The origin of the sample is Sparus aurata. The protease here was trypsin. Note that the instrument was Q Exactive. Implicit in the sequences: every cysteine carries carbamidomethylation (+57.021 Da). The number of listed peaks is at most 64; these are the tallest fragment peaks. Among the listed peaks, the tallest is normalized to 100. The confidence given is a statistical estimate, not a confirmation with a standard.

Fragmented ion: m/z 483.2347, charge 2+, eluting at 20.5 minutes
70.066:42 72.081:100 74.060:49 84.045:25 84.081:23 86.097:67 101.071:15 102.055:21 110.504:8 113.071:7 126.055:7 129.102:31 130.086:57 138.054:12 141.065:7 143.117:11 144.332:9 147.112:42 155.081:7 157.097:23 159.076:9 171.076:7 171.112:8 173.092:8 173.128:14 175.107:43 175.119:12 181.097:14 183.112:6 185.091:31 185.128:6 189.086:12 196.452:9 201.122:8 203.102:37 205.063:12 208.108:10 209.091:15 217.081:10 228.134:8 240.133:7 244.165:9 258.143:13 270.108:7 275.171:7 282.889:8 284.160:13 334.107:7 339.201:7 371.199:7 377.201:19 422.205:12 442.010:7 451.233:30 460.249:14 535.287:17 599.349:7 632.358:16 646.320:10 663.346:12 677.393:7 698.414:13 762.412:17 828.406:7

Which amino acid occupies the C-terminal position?
Lysine [K].

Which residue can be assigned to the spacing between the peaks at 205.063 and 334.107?
Peak-to-peak difference 129.044; matches glutamate (E), residue mass 129.043.

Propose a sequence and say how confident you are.
M[Oxidation]GEAAITEK (prob. 99%)

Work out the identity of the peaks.
74.060 = imm. T; 84.045 = imm. E-H2O; 84.081 = imm. K-NH3; 86.097 = imm. L/I; 102.055 = imm. E; 129.102 = y1-H2O; 130.086 = y1-NH3; 141.065 = b2-CH4SO; 147.112 = y1; 205.063 = b2; 258.143 = y2-H2O; 270.108 = b3-CH4SO; 334.107 = b3; 377.201 = y3; 451.233 = p-CH4SO++; 632.358 = y6

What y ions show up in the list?
y1, y3 and y6.